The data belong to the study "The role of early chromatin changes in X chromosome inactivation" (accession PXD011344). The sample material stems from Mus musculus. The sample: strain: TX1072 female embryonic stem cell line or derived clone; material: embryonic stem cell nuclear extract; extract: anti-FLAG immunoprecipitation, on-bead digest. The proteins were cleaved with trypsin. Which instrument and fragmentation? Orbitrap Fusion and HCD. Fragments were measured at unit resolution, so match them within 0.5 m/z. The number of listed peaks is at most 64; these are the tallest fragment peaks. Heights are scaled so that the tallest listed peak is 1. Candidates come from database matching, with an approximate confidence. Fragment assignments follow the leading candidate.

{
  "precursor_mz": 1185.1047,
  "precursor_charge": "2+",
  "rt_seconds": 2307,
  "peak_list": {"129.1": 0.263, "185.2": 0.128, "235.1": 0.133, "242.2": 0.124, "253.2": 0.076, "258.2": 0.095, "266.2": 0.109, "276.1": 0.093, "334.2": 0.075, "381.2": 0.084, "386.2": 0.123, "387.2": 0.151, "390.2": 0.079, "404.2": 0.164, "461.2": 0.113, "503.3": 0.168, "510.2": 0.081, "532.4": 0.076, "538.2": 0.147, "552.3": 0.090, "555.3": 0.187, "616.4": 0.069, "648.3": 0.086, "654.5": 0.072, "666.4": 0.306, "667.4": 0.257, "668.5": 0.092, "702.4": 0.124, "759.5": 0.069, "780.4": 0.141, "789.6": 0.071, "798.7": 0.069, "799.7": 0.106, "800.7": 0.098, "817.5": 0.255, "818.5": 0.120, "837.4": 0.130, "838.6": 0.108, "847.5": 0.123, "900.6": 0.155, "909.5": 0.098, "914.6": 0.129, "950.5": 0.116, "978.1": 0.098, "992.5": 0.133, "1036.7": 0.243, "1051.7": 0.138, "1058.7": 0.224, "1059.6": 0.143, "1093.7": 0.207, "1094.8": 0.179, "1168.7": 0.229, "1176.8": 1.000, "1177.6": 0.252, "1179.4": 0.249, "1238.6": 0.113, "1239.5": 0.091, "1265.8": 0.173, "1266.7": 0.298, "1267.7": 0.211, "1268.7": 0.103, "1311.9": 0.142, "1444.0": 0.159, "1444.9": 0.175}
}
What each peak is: 276.1: y2, 404.2: y3, 503.3: y4, 666.4: y5, 780.4: y6, 909.5: y7, 1238.6: y10, 1036.7: y17^2, 185.2: b2, 555.3: b5, 702.4: b6, 817.5: b7, 129.1: y1-H2O, 258.2: y2-H2O, 386.2: y3-H2O, 387.2: y3-NH3, 648.3: y5-H2O, 914.6: b8-NH3, 789.6: a7, 818.5: b7 M+1, 1239.5: y10 M+1
Possible peptides:
#1 ALLKEFDNSLSNKENYVQEK, 99%
Chemical formula: C104H165N27O36 | Monoisotopic mass: 2368.1911 Da | Intensity explained: 32% | Bonds covered: 12 of 19 | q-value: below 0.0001 | Source protein: Kinesin-like protein KIF23 (Kif23, E9Q5G3) | Species: Mus musculus | Neutral mass: 2368.195 Da